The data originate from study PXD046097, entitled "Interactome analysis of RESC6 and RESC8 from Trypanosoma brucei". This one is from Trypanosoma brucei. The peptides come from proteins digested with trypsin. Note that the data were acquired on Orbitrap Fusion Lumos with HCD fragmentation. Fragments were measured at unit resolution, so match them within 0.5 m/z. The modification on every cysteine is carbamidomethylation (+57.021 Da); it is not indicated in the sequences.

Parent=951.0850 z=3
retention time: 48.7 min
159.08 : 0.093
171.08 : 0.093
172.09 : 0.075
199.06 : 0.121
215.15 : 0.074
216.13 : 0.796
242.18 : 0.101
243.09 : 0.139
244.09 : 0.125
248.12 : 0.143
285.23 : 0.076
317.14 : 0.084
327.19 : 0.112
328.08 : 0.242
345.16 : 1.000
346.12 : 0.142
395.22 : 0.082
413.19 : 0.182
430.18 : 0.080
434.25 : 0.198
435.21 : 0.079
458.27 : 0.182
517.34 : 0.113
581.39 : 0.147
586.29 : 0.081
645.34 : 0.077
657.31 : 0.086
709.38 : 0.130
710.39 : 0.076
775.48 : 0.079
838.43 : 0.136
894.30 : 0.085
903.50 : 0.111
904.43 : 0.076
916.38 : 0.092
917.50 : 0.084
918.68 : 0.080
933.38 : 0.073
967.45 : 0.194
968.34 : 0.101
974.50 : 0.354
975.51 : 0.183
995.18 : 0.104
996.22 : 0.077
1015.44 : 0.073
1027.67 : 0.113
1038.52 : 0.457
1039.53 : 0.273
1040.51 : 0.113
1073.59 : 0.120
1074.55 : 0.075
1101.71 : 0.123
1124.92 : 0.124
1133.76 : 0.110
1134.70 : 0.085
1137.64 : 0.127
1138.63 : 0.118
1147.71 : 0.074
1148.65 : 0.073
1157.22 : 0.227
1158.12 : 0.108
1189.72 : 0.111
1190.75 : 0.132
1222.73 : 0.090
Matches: {"TNEIQNVAMHDGEM[+15.9949]QVAEEQM[+15.9949]WTK": "60%", "TNEIQNVAM[+15.9949]HDGEMQVAEEQM[+15.9949]WTK": "40%"}
The fragments leave the site open.
Species: Trypanosoma brucei
Measured neutral mass: 2850.233 Da
Peak annotations (first sequence):
159.08 : 0.093 (imm(W))
171.08 : 0.093 (none)
172.09 : 0.075 (none)
199.06 : 0.121 (none)
215.15 : 0.074 (none)
216.13 : 0.796 (b2)
242.18 : 0.101 (none)
243.09 : 0.139 (none)
244.09 : 0.125 (none)
248.12 : 0.143 (y2)
285.23 : 0.076 (none)
317.14 : 0.084 (a3)
327.19 : 0.112 (b3-H2O)
328.08 : 0.242 (none)
345.16 : 1.000 (b3)
346.12 : 0.142 (none)
395.22 : 0.082 (none)
413.19 : 0.182 (none)
430.18 : 0.080 (none)
434.25 : 0.198 (y3)
435.21 : 0.079 (y3 isotope)
458.27 : 0.182 (b4)
517.34 : 0.113 (none)
581.39 : 0.147 (y4)
586.29 : 0.081 (b5)
645.34 : 0.077 (none)
657.31 : 0.086 (none)
709.38 : 0.130 (y5)
710.39 : 0.076 (y5 isotope)
775.48 : 0.079 (none)
838.43 : 0.136 (y6)
894.30 : 0.085 (none)
903.50 : 0.111 (none)
904.43 : 0.076 (none)
916.38 : 0.092 (none)
917.50 : 0.084 (none)
918.68 : 0.080 (none)
933.38 : 0.073 (none)
967.45 : 0.194 (y7)
968.34 : 0.101 (y7 isotope)
974.50 : 0.354 (none)
975.51 : 0.183 (none)
995.18 : 0.104 (none)
996.22 : 0.077 (none)
1015.44 : 0.073 (none)
1027.67 : 0.113 (none)
1038.52 : 0.457 (y8)
1039.53 : 0.273 (y8 isotope)
1040.51 : 0.113 (none)
1073.59 : 0.120 (none)
1074.55 : 0.075 (none)
1101.71 : 0.123 (none)
1124.92 : 0.124 (none)
1133.76 : 0.110 (y19++)
1134.70 : 0.085 (none)
1137.64 : 0.127 (y9)
1138.63 : 0.118 (none)
1147.71 : 0.074 (none)
1148.65 : 0.073 (none)
1157.22 : 0.227 (none)
1158.12 : 0.108 (none)
1189.72 : 0.111 (none)
1190.75 : 0.132 (none)
1222.73 : 0.090 (none)